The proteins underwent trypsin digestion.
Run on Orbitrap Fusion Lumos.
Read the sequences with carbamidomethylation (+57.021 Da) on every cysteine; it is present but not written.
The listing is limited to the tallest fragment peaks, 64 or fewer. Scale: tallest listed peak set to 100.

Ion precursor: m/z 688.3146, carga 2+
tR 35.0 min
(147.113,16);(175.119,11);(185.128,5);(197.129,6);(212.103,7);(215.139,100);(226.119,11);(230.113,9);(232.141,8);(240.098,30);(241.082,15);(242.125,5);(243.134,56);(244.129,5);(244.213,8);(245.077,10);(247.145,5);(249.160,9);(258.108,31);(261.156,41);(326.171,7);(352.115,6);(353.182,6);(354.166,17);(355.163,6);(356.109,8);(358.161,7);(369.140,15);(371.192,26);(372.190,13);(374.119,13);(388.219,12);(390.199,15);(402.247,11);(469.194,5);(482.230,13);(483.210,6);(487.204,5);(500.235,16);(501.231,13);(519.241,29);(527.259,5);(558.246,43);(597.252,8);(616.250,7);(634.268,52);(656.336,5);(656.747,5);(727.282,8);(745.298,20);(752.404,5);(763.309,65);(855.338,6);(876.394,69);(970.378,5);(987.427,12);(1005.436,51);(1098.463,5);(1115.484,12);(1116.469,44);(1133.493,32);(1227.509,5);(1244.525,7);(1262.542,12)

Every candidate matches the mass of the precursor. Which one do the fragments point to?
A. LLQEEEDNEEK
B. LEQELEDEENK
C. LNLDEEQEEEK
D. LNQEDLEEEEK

Option B.

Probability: 99%
Labelled peaks: a2 at 215.14; y7 at 876.39; y6 at 763.31; b2 at 243.13; y5 at 634.27; y8 at 1005.44; y9-NH3 at 1116.47; y9-H2O 2+ at 558.25; y2 at 261.16; y9 at 1133.49; EQ internal at 258.11; EQ-H2O internal at 240.10; y4 at 519.24; b3 at 371.19; y6-H2O at 745.30; b3-NH3 at 354.17; b4 at 500.24; y1 at 147.11; y3 at 390.20; y4-H2O at 501.23; EDE internal at 374.12; y3-H2O at 372.19; y8-H2O at 987.43; y10 at 1262.54; b9 at 1115.48; ED internal at 245.08; EQ-CO internal at 230.11; EDE-H2O internal at 356.11; y10-H2O at 1244.53; LED internal at 358.16; b4-NH3 at 483.21; b3-H2O at 353.18; y2-NH3 at 244.13; ELED internal at 487.20